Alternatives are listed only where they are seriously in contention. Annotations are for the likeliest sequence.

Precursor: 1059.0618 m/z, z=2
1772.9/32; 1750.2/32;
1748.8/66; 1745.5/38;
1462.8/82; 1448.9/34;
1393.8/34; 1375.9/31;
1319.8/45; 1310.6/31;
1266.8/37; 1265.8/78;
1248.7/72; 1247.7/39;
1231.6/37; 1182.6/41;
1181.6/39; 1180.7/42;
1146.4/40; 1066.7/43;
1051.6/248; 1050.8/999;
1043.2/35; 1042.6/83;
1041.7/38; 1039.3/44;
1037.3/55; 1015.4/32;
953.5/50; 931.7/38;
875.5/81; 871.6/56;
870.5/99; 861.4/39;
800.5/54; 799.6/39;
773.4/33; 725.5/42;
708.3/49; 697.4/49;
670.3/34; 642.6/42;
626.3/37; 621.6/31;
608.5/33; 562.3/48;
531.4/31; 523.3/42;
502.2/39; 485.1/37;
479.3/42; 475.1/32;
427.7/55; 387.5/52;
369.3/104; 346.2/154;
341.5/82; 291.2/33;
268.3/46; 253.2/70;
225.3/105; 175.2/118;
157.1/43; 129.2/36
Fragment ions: 175.2 [y(1)] | 346.2 [y(3)] | 475.1 [y(4)] | 562.3 [y(5)] | 725.5 [y(6)] | 1051.6 [y(9)] | 1247.7 [y(11)] | 1748.8 [y(16)] | 369.3 [b(3)] | 523.3 [b(5)] | 670.3 [b(6)] | 799.6 [b(7)] | 870.5 [b(8)] | 1066.7 [b(10)] | 1180.7 [b(11)] | 157.1 [y(1)-H2O] | 708.3 [y(6)-NH3] | 253.2 [b(2)-NH3] | 1375.9 [b(13)-NH3] | 129.2 [a(1)] | 341.5 [a(3)] | 1265.8 [a(12)] | 871.6 [b(8)+i] | 1181.6 [b(11)+i]
Top hit: RLVPGFEAPVNLVYSEGNR 0.99
Modified residues: none; Formula: C95H149N27O28; Intensity explained: 37%; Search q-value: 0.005; Observed mass: 2116.109 Da; Order taken from the database: R1-V3, P4-G5, P9-V10, L12-V13, G17-N18

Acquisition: Cleavage enzyme: trypsin. The spectra come from Orbitrap Fusion, and fragmentation was by HCD. Expect fragment mass errors of up to 0.5 m/z.